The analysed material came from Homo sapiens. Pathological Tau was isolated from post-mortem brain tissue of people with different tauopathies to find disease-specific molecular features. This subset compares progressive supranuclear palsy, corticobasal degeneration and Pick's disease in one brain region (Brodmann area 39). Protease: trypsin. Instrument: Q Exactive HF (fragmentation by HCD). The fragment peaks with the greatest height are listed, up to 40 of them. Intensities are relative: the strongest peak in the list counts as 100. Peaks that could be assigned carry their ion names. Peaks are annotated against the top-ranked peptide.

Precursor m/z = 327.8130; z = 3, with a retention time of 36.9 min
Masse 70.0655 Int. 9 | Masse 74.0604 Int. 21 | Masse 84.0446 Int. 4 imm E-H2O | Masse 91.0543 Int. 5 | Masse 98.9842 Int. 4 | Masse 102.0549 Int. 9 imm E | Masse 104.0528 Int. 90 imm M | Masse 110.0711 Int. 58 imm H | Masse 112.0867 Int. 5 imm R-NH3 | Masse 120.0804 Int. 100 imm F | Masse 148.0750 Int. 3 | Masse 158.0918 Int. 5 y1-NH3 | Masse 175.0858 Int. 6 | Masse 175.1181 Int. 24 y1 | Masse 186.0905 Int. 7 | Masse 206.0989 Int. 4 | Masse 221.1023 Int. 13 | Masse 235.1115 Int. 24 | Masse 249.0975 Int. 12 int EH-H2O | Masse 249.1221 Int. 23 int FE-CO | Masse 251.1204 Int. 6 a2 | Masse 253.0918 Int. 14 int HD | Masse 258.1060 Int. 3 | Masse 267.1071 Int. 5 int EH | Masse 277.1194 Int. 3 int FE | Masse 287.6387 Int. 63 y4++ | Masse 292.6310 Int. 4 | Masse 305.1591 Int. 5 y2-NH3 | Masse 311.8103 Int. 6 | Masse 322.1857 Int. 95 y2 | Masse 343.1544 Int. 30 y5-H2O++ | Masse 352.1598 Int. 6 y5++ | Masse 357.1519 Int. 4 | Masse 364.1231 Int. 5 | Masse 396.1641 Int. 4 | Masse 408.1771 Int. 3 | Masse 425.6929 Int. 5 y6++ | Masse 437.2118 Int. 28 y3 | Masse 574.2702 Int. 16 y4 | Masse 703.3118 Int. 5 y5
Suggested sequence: MFEHDFR - very high
PTMs: none
Calculated monoisotopic mass: 980.4174 Da
Matched intensity: 83%
Backbone bonds with an ion: 6 of 6
Order taken from the database: none